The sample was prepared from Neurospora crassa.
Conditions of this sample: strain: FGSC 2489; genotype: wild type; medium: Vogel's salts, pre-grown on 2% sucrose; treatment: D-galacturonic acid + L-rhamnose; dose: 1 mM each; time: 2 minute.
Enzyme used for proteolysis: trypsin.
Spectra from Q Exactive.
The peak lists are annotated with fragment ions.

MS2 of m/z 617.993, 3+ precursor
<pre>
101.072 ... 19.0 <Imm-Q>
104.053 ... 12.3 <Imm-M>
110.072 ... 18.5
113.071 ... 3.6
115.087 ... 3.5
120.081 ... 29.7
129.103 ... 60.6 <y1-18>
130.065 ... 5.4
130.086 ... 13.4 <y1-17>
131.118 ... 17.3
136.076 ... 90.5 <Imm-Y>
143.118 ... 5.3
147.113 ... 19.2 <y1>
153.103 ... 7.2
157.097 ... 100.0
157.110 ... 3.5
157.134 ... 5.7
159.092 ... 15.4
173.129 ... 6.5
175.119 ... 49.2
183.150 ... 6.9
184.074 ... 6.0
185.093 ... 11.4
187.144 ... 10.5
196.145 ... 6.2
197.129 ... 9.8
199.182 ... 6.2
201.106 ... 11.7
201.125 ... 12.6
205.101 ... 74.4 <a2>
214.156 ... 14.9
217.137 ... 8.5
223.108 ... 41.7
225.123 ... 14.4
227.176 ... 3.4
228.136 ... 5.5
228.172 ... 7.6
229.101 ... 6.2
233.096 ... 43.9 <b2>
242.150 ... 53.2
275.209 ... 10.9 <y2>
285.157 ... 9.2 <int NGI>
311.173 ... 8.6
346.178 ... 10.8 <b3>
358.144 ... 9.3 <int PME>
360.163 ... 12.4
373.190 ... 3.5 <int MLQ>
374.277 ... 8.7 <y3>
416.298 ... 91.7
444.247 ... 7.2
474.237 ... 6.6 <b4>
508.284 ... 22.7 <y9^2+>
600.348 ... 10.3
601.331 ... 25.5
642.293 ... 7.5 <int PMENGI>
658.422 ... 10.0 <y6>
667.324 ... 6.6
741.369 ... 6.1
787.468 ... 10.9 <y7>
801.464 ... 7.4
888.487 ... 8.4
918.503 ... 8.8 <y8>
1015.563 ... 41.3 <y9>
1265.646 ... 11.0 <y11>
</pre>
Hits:
1. TMLQISYPMENGIVKK - near certain
Modified residues: none
Chemical formula: C82H138N20O24S2
Calculated monoisotopic mass: 1850.9634 Da
Backbone bonds with an ion: 11 of 15
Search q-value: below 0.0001
Source protein: Actin-6 (arp2, Q1K5W6)
Position in protein: 70-85
Organism: Neurospora crassa
Residues whose order the peaks leave open: T1-M2, S6-Y7, N11-I13